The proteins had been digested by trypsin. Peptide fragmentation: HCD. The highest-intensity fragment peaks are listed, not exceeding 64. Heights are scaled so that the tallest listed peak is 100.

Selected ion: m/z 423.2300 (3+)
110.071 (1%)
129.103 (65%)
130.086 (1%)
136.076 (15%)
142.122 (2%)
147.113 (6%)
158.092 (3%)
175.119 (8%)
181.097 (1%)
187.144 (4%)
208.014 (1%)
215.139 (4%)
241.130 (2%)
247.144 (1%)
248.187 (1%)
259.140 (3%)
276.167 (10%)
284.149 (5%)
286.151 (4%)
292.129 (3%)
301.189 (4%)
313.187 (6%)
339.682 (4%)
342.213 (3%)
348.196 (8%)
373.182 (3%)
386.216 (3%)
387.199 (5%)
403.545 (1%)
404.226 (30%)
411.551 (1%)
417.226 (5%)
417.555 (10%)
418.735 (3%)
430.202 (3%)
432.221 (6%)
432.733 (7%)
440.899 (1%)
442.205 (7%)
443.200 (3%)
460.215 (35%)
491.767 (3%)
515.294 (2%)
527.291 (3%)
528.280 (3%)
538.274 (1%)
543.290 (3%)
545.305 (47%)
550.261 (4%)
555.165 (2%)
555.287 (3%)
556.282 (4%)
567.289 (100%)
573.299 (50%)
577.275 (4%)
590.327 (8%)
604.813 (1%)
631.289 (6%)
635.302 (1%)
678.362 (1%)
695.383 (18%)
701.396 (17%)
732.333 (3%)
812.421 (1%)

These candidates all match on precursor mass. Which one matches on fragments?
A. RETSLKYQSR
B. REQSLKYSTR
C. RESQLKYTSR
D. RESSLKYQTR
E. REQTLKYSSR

RESSLKYQTR, listed as D. Matched b and y ions stand at 5 for A, 5 for B, 5 for C, 14 for D and 4 for E.

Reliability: 99%
Explained peaks: y4 (567.289), b5 (573.299), a5 (545.305), b4 (460.215), y3 (404.226), y5 (695.383), b6 (701.396), immonium Y (136.076), y2 (276.167), prec-NH3+++ (417.555), y5++ (348.196), y1 (175.119), b4-H2O (442.205), b7++ (432.733), a4 (432.221), y4++ (284.149), prec-H2O+++ (417.226), y3-NH3 (387.199), y5-NH3++ (339.682), b2 (286.151), y4-NH3 (550.261), internal YQ (292.129), y3-H2O (386.216), y1-NH3 (158.092), y8++ (491.767), b5-H2O (555.287), y2-NH3 (259.140), b3 (373.182), y5-NH3 (678.362)